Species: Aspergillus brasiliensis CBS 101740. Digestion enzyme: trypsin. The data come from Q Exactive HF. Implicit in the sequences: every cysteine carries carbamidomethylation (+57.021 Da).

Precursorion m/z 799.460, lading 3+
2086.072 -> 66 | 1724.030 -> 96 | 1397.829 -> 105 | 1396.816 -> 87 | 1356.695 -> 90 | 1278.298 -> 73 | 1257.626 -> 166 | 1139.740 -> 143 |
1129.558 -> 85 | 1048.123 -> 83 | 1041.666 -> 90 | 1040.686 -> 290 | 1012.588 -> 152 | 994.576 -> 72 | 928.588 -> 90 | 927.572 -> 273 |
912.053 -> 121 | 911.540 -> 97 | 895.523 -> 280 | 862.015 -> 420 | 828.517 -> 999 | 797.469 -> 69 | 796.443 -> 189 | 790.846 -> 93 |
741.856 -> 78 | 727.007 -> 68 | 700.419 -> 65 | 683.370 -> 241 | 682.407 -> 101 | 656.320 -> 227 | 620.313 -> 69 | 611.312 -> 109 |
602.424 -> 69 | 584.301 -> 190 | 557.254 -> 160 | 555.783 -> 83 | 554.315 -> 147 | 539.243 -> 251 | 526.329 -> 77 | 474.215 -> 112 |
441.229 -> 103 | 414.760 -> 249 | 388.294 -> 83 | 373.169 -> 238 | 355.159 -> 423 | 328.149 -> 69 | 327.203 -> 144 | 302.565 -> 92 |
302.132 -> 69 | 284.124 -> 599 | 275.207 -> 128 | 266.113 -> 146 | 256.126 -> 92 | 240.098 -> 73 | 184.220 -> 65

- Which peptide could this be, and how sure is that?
  #1 (ac)-ASTATTVPTKEQVLVPETLLKK | very strong

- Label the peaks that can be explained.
  275.207 y2; 284.124 b3-H2O; 302.132 b3; 327.203 PTK internal; 328.149 PET internal; 355.159 b4-H2O; 373.169 b4; 388.294 y3; 414.760 y7++; 441.229 PETL internal; 474.215 b5; 554.315 PETLL internal; 557.254 b6-H2O; 584.301 PTKEQ internal; 602.424 y5; 620.313 b12-H2O++; 656.320 b7-H2O; 682.407 PETLLK internal; 683.370 PTKEQV internal; 828.517 y7; 862.015 y15++; 911.540 y16++; 927.572 y8; 1012.588 y18++; 1040.686 y9; 1048.123 y19++; 1129.558 b11; 1139.740 y10; 1257.626 b12; 1356.695 b13; 1396.816 y12; 1397.829 y12 isotope

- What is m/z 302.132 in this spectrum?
  m/z 302.132: b3, the first 3 residues (AST), charge 1+.

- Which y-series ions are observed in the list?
  y2, y3, y5, y7, y8, y9, y10, y12, y15, y16, y18 and y19.